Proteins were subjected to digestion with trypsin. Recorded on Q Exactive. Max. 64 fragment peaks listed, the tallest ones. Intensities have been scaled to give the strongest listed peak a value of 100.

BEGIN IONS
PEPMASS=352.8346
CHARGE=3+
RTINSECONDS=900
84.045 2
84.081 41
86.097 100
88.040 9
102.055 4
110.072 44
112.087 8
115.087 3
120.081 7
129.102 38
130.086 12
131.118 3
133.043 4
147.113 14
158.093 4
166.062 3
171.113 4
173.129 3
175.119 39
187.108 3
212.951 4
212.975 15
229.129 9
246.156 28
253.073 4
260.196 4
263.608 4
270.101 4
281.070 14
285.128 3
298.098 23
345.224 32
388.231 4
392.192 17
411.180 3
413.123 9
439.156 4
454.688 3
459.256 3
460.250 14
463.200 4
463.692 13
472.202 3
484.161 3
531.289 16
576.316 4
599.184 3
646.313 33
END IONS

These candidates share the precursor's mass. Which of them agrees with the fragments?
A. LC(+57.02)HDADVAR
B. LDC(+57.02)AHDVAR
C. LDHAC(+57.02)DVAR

LC(+57.02)HDADVAR, listed as A. A count of matched b and y ions gives 10 for A, 5 for B and 5 for C.

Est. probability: 99%
Peak annotations:
immonium L/I 86.10
immonium D 88.04
immonium H 110.07
immonium R-NH3 112.09
immonium C(cam) 133.04
y1-NH3 158.09
VA internal 171.11
y1 175.12
y2-NH3 229.13
y2 246.16
b4²⁺ 263.61
C(+57.02)H-CO internal 270.10
C(+57.02)H internal 298.10
y3 345.22
y7²⁺ 392.19
b3 411.18
C(+57.02)HD internal 413.12
HDAD internal 439.16
y4 460.25
y8-H2O²⁺ 463.20
y8-NH3²⁺ 463.69
y8²⁺ 472.20
C(+57.02)HDA internal 484.16
y5 531.29
y6 646.31